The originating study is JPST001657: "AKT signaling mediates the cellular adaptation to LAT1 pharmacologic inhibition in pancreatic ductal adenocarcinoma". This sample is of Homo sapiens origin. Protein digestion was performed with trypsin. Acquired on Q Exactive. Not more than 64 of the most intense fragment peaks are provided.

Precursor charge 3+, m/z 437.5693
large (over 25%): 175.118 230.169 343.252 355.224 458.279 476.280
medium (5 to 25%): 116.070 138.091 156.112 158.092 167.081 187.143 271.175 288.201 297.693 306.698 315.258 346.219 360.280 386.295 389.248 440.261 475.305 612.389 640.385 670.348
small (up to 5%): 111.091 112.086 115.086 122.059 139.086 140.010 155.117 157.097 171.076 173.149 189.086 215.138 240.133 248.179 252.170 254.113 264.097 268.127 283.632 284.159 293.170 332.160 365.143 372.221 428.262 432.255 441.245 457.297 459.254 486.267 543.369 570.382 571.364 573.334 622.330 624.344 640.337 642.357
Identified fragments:
175.12	y_1 +R
288.20	y_2 +L
389.25	y_3 +T
476.28	y_4 +S
573.33	y_5 +P
343.25	b_1 +[TMT6plex]-I
458.28	b_2 +D
571.36	b_3 +I
158.09	y_1-NH3
271.18	y_2-NH3
372.22	y_3-NH3
459.25	y_4-NH3
642.36	y_6-H3PO4
640.39	b_4-H3PO4
315.26	a_1
543.37	a_3
171.08	internal ST-H2O
187.14	internal TL-CO
189.09	internal ST
215.14	internal TL
112.09	Imm-R-NH3
230.17	tag ion
Match: [TMT6plex]-IDIS[Phospho]PSTLR
Assignment confidence: firm
Modifications: a TMT 6/10/11-plex tag on the N-terminus and phosphorylation on S4
Molecular formula: C51[13C]4H97N13[15N]O20P
Theoretical neutral mass: 1309.6846 Da
Precursor mass error: +1.1 ppm
Intensity explained: 58%
Bond coverage: 8 of 8
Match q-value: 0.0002
Protein's organism: Homo sapiens
Observed mass: 1309.686 Da